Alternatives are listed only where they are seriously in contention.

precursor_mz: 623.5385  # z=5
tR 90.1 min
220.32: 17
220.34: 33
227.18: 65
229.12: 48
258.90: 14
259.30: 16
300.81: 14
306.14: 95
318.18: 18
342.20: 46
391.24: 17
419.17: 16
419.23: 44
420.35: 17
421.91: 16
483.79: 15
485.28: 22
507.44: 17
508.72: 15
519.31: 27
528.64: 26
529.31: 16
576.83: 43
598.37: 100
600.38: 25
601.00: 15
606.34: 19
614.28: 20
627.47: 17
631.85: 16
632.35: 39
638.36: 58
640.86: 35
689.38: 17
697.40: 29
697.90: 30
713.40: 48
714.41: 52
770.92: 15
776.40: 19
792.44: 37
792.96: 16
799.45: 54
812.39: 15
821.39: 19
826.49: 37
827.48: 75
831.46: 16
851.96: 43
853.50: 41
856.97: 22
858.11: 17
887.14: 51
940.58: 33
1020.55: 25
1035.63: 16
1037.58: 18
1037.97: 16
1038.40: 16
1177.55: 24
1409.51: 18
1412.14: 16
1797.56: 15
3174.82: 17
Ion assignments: 227.18 b2, 318.18 internal IGF, 342.20 b3, 483.79 y9++, 519.31 y10++, 576.83 y11++, 631.85 y12-H2O++, 632.35 y12-NH3++, 638.36 y6, 640.86 y12++, 697.40 y13++, 697.90 y13++ isotope, 770.92 y14++, 799.45 y15++, 851.96 b15-H2O++, 853.50 y8, 858.11 y23+++, 887.14 y24+++
Assignment: IIDISDVFRNTEIGFLQDALSKPHGTVK (confidence 90%)
PTMs: none | Calculated mass: 3112.6557 Da | Explained intensity: 34% | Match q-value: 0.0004 | Source protein: Aspartate--tRNA ligase, mitochondrial (DARS2, Q6PI48) | Position in protein: 341-368 | Taxon: Homo sapiens | Order not fixed by the main ion series: D6-I13, S21-K22, P23-K28

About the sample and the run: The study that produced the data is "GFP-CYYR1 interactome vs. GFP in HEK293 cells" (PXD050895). The sample was obtained from Homo sapiens. Experimental condition: strain: HEK293; material: cell lysate; extract: GFP-Trap affinity pull-down. Digested with trypsin. MS2 spectra: HCD, acquired on Q Exactive HF-X.